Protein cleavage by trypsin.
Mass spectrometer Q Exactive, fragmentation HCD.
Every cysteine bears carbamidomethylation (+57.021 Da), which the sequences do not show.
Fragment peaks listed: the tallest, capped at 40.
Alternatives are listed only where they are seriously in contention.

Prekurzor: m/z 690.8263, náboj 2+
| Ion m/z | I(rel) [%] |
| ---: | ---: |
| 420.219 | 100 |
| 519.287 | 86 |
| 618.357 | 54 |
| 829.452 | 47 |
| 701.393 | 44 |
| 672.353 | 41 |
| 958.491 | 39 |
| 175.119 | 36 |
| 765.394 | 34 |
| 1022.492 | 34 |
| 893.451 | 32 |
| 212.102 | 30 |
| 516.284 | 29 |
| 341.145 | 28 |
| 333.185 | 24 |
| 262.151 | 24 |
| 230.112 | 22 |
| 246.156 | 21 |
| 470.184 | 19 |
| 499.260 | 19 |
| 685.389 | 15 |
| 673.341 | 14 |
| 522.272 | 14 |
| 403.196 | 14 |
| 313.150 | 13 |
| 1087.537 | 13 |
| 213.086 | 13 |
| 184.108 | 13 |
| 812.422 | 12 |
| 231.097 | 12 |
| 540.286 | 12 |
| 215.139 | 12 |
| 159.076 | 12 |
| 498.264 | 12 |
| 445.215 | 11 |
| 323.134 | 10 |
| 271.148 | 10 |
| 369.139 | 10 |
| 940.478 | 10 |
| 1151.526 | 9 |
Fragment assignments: 175.119 is y1 | 262.151 is y2 | 333.185 is y3 | 420.219 is y4 | 519.287 is y5 | 618.357 is y6 | 765.394 is y7 | 893.451 is y8 | 1022.492 is y9 | 1151.526 is y10 | 230.112 is b3 | 403.196 is y4-17 | 701.393 is y7-64 | 829.452 is y8-64 | 958.491 is y9-64 | 1087.537 is y10-64 | 212.102 is b3-18 | 341.145 is b4-18 | 470.184 is b5-18 | 159.076 is internal GT | 213.086 is internal TE-18 | 231.097 is internal TE
First choice: AGTEEQM(+15.99)VVSASR
Confidence: 0.99
Lower-ranked matches: n/a
Calculated mass: 1379.6351 Da; Matched intensity: 72%; Neutral mass: 1379.638 Da; Residues the ladder does not order: A1-T3